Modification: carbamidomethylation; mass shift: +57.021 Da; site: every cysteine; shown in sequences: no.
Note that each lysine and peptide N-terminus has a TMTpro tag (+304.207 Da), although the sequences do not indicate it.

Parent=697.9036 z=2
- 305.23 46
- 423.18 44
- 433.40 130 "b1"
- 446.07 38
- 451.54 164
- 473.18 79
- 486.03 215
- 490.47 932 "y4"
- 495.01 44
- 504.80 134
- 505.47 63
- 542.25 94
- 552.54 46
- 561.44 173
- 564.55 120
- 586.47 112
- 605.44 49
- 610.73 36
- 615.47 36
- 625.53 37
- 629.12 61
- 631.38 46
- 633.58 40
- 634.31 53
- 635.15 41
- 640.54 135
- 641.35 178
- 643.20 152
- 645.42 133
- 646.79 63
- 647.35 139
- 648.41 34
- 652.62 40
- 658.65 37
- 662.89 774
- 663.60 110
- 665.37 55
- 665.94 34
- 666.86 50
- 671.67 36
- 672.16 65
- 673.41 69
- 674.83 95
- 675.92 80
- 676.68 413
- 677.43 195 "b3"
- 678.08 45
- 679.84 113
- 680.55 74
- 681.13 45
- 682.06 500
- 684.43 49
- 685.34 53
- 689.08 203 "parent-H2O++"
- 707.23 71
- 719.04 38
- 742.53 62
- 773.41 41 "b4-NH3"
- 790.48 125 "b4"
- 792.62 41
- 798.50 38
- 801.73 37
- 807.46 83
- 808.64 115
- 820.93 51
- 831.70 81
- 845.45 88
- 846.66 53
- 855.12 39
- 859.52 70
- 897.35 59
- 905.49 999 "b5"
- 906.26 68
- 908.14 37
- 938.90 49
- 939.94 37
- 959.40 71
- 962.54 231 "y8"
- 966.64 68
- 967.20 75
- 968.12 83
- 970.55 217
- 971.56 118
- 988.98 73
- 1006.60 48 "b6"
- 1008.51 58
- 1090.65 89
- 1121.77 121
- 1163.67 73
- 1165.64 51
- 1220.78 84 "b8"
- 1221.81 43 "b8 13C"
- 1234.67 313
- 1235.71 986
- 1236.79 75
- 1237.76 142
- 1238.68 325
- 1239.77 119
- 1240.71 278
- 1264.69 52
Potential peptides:
- QMLLDTLTR | 99%
Formula: C54[13C]7H108N14[15N]2O18S; Calculated mass: 1393.7924 Da; Error: +0.2 ppm; Intensity explained: 24%; Bond coverage: 6 of 8; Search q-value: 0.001; Observed mass: 1393.793 Da; Order taken from the database: M2-L3, L7-T8

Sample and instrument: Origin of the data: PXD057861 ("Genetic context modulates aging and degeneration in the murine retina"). The sample originates from Mus musculus. Experimental condition: material: retina; mixed conditions: nine mouse strains at 4, 12 and 18 months, both sexes, plus pooled carrier channel. The protein sample was treated with trypsin for digestion. The measurements used Orbitrap Eclipse as the mass spectrometer and CID for fragmentation. Fragment tolerance: 0.5 m/z.